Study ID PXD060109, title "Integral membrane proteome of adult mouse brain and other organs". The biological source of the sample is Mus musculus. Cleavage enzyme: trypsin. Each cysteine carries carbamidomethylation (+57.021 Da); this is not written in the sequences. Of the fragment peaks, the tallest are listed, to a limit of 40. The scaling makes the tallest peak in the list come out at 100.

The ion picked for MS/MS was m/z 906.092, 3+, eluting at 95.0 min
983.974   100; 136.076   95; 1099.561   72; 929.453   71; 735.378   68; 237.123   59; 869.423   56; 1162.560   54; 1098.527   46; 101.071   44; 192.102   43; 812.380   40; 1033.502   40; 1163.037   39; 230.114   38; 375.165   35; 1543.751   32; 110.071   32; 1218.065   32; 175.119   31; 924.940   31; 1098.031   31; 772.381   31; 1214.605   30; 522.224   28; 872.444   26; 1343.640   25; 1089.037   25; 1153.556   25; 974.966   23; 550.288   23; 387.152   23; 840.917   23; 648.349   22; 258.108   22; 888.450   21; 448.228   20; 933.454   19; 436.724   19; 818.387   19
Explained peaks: Q immonium (101.071), H immonium (110.071), Y immonium (136.076), y1 (175.119), int TQ (230.114), a2 (237.123), int QE (258.108), b3-H2O (375.165), int QEE (387.152), y7(2+) (436.724), y3 (448.228), b4 (522.224), y10(2+) (550.288), y5 (648.349), y6 (735.378), y14(2+) (772.381), y15(2+) (840.917), y16(2+) (869.423), y7 (872.444), y17-NH3(2+) (924.940), y8 (929.453), y17(2+) (933.454), y18-H2O(2+) (974.966), y18(2+) (983.974), y19(2+) (1033.502), y20-H2O(2+) (1089.037), y20(2+) (1098.031), y20(2+) 13C (1098.527), y10 (1099.561), y21-H2O(2+) (1153.556), y21(2+) (1162.560), y11 (1214.605), y22-NH3(2+) (1218.065), y12 (1343.640), y14 (1543.751)
Best hit: YTQEEVTQGHSLEDGLGHSSLWSR
Posterior probability: 99%
PTMs: none | Formula: C116H174N34O42 | Monoisotopic mass: 2715.2525 Da | Explained intensity: 89% | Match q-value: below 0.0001 | Species: Mus musculus | Neutral mass: 2715.254 Da | Stretches of unproven order: Y1-Q3, S11-L12, G15-L16, S20-L21, W22-S23